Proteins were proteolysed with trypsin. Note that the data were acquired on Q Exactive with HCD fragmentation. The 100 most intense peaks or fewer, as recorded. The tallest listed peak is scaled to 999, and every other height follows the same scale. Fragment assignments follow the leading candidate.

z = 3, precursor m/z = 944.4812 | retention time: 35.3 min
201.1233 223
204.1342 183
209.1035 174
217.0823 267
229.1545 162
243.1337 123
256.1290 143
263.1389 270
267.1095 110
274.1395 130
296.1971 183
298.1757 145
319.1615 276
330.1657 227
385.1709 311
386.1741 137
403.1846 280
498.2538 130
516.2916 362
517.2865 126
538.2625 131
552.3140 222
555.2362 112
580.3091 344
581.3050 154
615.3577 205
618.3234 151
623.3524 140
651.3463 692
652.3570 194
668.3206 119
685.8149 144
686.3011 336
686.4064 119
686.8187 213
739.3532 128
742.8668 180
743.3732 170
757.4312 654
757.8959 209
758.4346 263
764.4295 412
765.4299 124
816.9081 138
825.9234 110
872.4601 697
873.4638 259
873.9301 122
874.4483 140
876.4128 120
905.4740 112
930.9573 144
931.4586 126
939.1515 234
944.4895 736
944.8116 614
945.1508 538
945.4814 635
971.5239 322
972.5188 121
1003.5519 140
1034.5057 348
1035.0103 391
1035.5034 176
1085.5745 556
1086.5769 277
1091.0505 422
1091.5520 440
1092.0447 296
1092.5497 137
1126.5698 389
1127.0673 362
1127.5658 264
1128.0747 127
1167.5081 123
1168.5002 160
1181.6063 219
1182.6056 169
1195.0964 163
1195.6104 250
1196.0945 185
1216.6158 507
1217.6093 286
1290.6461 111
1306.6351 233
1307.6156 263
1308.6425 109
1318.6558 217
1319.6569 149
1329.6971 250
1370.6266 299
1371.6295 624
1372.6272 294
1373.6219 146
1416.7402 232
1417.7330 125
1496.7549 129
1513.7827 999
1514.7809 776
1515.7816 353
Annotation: 1513.7827: y15; 1514.7809: y15+i; 872.4601: y9; 651.3463: b6; 757.4312: y8; 1085.5745: y11; 1216.6158: y12; 1091.5520: y21^2+i; 1091.0505: y21^2; 764.4295: b7; 1035.0103: y20^2+i; 1126.5698: y22^2; 516.2916: y5; 1127.0673: y22^2+i; 1515.7816: y15+2i; 1034.5057: y20^2; 580.3091: b5; 971.5239: y10; 1092.0447: y21^2+2i; 1217.6093: y12+i; 1086.5769: y11+i; 1127.5658: y22^2+2i; 758.4346: y8+i; 873.4638: y9+i; 1329.6971: y13; 1416.7402: y14; 330.1657: internal-SLE; 201.1233: b2; 552.3140: a5; 1181.6063: b11; 1318.6558: b12; 615.3577: y6; 296.1971: b3-18; 742.8668: b14-18^2; 1035.5034: y20^2+2i; 209.1035: internal-HA; 743.3732: b14-18^2+i; 1182.6056: b11+i; 1195.0964: y23^2; 1319.6569: b12+i; 298.1757: internal-PSL; 930.9573: b17^2; 623.3524: a6; 1003.5519: b10-18; 816.9081: y16-18^2; 1092.5497: y21^2+3i; 1496.7549: y15-17; 1128.0747: y22^2+3i; 931.4586: b17^2+i; 1417.7330: y14+i; 765.4299: b7+i; 243.1337: internal-LE; 873.9301: b16^2; 972.5188: y10+i; 825.9234: y16^2; 267.1095: internal-EH
Possible peptides:
- LSLEHAIGTVC[Carbamidomethyl]HPSLMNVDAAVGGLNR | 99%
Modified residues: carbamidomethylation on C11; Cleavages seen: 16 of 26; Neutral mass: 2830.422 Da